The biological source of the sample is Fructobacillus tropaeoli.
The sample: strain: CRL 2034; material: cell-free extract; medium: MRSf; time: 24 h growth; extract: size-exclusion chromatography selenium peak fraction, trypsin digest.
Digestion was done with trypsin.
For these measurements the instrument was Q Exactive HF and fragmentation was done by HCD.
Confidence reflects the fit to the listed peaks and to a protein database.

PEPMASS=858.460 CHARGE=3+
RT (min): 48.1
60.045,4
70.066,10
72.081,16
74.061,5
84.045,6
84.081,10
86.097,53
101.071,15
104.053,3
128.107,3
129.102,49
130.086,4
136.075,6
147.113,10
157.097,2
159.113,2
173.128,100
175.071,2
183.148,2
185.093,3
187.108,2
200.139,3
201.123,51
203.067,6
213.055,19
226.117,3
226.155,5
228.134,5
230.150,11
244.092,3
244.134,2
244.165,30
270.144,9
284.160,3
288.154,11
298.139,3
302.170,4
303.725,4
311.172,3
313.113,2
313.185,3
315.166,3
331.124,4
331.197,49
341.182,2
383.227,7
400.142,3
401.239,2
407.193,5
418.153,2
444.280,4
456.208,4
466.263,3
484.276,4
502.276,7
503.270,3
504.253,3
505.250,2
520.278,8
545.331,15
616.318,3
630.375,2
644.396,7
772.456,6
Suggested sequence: TVSLTKPSGVDSLSDQSVQVTISPK [90%]
Modified residues: none
Explained intensity: 86%
Bond coverage: 11 of 24
Source protein: YbbR-like protein (FTRO_0022140, A0A3F3HEQ9)
Species: Fructobacillus tropaeoli
Observed mass: 2572.358 Da
Residues whose order the peaks leave open: T1-V2, T5-K6, P7-V18
What each peak is:
| m/z | ion |
|---|---|
| 147.11 | y1 |
| 74.06 | y1++ |
| 244.17 | y2 |
| 331.20 | y3 |
| 444.28 | y4 |
| 545.33 | y5 |
| 644.40 | y6 |
| 772.46 | y7 |
| 201.12 | b2 |
| 288.15 | b3 |
| 401.24 | b4 |
| 630.38 | b6 |
| 129.10 | y1-H2O |
| 130.09 | y1-NH3 |
| 226.16 | y2-H2O |
| 313.19 | y3-H2O |
| 157.10 | y3-H2O++ |
| 270.14 | b3-H2O |
| 383.23 | b4-H2O |
| 484.28 | b5-H2O |
| 173.13 | a2 |
| 159.11 | internal VS-CO |
| 175.07 | internal DS-CO |
| 185.09 | internal PS |
| 187.11 | internal VS |
| 200.14 | internal VQ-CO |
| 203.07 | internal DS |
| 228.13 | internal VQ |
| 230.15 | internal TK |
| 244.09 | internal DQ |
| 284.16 | internal SLT-H2O |
| 302.17 | internal SLT |
| 313.11 | internal SDQ-H2O |
| 315.17 | internal QSV |
| 331.12 | internal SDQ |
| 341.18 | internal PSGV |
| 418.15 | internal SDQS |
| 456.21 | internal PSGVD |
| 60.05 | immonium S |
| 70.07 | immonium P |
| 72.08 | immonium V |
| 84.05 | immonium Q-NH3 |
| 84.08 | immonium K-NH3 |
| 86.10 | immonium L/I |
| 101.07 | immonium Q |